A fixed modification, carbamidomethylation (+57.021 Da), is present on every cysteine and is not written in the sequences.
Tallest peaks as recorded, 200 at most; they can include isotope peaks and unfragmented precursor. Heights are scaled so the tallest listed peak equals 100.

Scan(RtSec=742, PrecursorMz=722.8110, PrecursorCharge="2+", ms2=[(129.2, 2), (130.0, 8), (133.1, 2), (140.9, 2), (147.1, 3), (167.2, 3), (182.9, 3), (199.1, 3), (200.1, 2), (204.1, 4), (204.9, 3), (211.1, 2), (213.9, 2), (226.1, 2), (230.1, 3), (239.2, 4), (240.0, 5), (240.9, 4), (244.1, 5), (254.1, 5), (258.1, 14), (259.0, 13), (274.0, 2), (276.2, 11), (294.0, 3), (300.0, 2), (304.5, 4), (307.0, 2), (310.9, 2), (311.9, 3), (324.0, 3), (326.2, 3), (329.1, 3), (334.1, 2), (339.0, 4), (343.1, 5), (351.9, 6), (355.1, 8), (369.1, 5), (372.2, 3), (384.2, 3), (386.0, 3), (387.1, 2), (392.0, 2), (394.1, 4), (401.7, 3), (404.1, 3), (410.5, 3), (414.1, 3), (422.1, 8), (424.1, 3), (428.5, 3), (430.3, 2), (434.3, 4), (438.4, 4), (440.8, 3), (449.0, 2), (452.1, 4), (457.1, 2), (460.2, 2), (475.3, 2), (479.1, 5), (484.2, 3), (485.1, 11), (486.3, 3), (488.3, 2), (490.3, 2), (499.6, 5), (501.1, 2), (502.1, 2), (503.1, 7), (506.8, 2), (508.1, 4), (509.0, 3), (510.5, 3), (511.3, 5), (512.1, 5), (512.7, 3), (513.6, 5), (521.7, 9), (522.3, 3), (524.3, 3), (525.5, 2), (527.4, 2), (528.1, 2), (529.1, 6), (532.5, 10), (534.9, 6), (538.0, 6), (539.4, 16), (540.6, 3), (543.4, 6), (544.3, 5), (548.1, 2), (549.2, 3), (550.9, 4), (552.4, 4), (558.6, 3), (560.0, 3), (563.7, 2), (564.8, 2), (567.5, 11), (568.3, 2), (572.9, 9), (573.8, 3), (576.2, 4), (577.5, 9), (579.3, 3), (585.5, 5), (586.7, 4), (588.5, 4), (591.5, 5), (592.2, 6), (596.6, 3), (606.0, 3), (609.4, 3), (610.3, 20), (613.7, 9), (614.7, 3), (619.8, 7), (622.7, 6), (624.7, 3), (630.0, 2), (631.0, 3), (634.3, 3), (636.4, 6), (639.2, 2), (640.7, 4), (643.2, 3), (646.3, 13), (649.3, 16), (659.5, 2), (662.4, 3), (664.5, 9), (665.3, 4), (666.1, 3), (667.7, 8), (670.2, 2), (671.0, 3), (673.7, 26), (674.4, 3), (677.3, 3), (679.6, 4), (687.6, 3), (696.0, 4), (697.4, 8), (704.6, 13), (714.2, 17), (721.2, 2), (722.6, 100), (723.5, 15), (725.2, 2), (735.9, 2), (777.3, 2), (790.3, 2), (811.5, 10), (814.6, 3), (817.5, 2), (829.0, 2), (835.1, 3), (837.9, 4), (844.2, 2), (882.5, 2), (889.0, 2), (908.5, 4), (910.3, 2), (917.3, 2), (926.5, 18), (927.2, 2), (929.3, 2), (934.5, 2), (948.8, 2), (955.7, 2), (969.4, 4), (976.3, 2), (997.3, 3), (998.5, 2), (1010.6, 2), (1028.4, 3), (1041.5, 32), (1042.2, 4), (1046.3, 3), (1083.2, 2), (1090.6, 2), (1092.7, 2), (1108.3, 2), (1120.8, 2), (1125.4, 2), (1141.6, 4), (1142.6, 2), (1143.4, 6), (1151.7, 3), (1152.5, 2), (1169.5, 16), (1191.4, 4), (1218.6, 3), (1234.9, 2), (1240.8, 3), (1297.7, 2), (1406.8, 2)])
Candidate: SR[Label:13C(6)15N(4)]TPSASNDDQQE 0.99
Molecular formula: C48[13C]6H87N15[15N]4O27 | Monoisotopic mass: 1443.6101 Da | Precursor error: -1.9 ppm | Bond coverage: 11 of 12 | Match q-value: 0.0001 | Taxon: Homo sapiens
Peak assignments: a2 = 226.1, b2 = 254.1, y2-H2O = 258.1, y2 = 276.2, b3 = 355.1, y3 = 404.1, b4-H2O = 434.3, b4 = 452.1, a5 = 511.3, b5-NH3 = 522.3, b5 = 539.4, b6 = 610.3, y5 = 634.3, b12++ = 649.3, b7 = 697.4, parent-H2O++ = 714.2, b8 = 811.5, b9 = 926.5, b10 = 1041.5, b11 = 1169.5, b12 = 1297.7

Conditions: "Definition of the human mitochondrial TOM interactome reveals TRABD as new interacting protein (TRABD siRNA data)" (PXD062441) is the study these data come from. Species: Homo sapiens. The sample: strain: HEK293 Flp-In T-REx; material: whole cell lysate; medium: SILAC DMEM high glucose with 10% dialyzed FBS; time: 72 h after siRNA transfection; silac mix: TRABD siRNA versus non-targeting siRNA. Digestion was done with trypsin. Acquisition details: instrument Orbitrap Ascend, fragmentation HCD. Fragments were measured at unit resolution, so match them within 0.5 m/z.